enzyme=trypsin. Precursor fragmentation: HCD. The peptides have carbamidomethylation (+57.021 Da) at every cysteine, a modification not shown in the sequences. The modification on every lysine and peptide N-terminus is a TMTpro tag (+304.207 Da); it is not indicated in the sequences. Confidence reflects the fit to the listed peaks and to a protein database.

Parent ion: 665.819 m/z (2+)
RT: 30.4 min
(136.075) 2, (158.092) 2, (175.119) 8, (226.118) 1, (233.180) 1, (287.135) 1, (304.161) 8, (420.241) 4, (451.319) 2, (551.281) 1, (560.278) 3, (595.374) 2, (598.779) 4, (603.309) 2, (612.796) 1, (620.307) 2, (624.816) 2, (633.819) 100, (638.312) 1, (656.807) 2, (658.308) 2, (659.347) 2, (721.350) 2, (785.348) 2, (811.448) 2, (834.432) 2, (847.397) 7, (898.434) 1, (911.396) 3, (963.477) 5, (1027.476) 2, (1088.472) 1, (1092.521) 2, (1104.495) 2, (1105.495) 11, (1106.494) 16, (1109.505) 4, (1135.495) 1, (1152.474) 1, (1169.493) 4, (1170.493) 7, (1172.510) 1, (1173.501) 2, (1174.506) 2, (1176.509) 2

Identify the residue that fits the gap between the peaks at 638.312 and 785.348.
Spacing 147.036 -> methionine (M) with oxidation, residue mass 147.035.

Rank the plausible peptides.
DMSM[Oxidation]LEER
Estimated confidence: almost certain

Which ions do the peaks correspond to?
- 175.119: y1
- 304.161: y2
- 911.396: y7
- 420.241: b1
- 551.281: b2
- 638.312: b3
- 785.348: b4
- 898.434: b5
- 1027.476: b6
- 158.092: y1-NH3
- 287.135: y2-NH3
- 847.397: y7-CH4SO
- 620.307: b3-H2O
- 721.350: b4-CH4SO
- 834.432: b5-CH4SO
- 963.477: b6-CH4SO
- 1092.521: b7-CH4SO
- 633.819: p-CH4SO^2
- 656.807: p-H2O^2